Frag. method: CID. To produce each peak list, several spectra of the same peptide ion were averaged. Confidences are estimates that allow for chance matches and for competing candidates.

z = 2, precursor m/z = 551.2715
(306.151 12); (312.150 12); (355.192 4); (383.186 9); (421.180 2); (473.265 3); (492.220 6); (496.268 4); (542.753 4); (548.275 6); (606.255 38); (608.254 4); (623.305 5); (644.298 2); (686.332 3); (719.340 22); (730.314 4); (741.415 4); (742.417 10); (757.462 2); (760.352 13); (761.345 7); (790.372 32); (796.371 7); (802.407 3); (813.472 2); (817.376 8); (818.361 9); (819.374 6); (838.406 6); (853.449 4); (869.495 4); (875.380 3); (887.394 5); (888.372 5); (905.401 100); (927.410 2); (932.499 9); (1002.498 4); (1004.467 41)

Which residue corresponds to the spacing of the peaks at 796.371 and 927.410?
Peak-to-peak difference 131.039; matches methionine (M), residue mass 131.040.

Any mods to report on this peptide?
No modification to report.

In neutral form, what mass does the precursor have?
Mass (neutral) 1100.528 Da, computed as (m/z − 1.00728) × 2.

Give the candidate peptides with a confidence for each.
PVDAINADMR
How sure: 0.99

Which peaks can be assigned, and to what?
y2 306.151
b3 312.150
a4 355.192
b4 383.186
y3 421.180
y4 492.220
b5 496.268
p-17^2 542.753
y5 606.255
y6 719.340
y7 790.372
b8 796.371
y8-18 887.394
y8-17 888.372
y8 905.401
b9 927.410
y9 1004.467

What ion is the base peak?
The annotation at m/z 905.401 is y8, which stands for the last 8 residues (DAINADMR), charge 1+.

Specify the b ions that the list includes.
b3, b4, b5, b8 and b9.

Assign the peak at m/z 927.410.
At m/z 927.410 the ion is b9, which denotes the first 9 residues (PVDAINADM), charge 1+.